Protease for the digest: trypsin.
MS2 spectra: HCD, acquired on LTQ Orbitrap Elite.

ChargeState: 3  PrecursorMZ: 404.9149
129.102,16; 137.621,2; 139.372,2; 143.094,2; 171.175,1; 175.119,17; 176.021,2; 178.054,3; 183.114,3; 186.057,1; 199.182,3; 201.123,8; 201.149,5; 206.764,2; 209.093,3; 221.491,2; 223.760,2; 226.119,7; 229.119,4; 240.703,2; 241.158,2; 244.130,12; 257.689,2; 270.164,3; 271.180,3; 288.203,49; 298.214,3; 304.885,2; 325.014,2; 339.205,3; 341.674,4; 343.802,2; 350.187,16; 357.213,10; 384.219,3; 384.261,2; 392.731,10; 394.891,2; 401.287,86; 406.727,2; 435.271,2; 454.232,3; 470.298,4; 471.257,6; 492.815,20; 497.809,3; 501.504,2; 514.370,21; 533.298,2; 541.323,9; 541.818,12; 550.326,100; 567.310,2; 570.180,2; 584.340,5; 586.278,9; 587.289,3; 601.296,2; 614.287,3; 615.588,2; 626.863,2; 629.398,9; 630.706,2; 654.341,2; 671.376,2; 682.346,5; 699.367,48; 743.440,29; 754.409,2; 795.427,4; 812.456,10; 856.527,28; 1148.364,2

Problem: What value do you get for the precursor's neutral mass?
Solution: Mass (neutral) 1211.723 Da, computed as (m/z − 1.00728) × 3.

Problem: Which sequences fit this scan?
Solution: LDKINDLILR
Confidence in the match: very strong, 99%
Also possible: n/a

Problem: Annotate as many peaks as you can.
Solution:
  175.119 y1+
  288.203 y2+
  401.287 y3+
  201.149 y3++
  514.370 y4+
  257.689 y4++
  629.398 y5+
  743.440 y6+
  856.527 y7+
  492.815 y8++
  550.326 y9++
  229.119 b2+
  357.213 b3+
  470.298 b4+
  584.340 b5+
  699.367 b6+
  350.187 b6++
  812.456 b7+
  406.727 b7++
  271.180 y2-NH3+
  384.261 y3-NH3+
  541.323 y9-H2O++
  541.818 y9-NH3++
  339.205 b3-H2O+
  567.310 b5-NH3+
  682.346 b6-NH3+
  341.674 b6-NH3++
  795.427 b7-NH3+
  201.123 a2+
  671.376 a6+
  244.130 internal DK
  471.257 internal DKIN